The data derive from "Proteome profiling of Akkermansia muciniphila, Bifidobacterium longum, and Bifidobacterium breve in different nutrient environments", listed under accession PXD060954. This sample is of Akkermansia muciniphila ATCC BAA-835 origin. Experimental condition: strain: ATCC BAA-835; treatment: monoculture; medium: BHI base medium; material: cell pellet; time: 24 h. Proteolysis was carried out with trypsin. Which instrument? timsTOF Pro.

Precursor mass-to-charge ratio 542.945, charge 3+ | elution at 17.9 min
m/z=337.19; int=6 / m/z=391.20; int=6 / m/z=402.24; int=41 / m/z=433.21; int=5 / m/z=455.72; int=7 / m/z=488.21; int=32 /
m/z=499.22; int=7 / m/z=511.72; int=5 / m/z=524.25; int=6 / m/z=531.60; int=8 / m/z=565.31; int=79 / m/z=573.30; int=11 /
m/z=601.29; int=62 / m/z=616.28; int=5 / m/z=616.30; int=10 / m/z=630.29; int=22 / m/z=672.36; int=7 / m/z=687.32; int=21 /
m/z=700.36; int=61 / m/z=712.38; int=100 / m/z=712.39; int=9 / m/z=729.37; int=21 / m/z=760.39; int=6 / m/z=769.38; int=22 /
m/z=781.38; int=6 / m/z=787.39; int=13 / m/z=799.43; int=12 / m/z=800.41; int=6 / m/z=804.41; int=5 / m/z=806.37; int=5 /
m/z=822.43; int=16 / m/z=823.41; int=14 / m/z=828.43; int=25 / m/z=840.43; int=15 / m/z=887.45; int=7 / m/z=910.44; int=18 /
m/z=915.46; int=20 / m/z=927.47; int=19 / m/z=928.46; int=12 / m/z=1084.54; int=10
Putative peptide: TDRDIVSQFYNIR - 0.99
Formula: C71H111N21O23; Calculated monoisotopic mass: 1625.8162 Da; Explained intensity: 70%; Cleavages seen: 7 of 12; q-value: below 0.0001
Fragment matches: 712.38 [y5+], 565.31 [y4+], 601.29 [b5+], 700.36 [b6+], 402.24 [y3+], 488.21 [b4+], 769.38 [b7-H2O+], 915.46 [b8+], 927.47 [y7+], 910.44 [y7-NH3+], 840.43 [y6+], 823.41 [y6-NH3+], 787.39 [b7+], 573.30 [a5+], 672.36 [a6+], 455.72 [y7-NH3++], 887.45 [a8+], 391.20 [internal-YNI]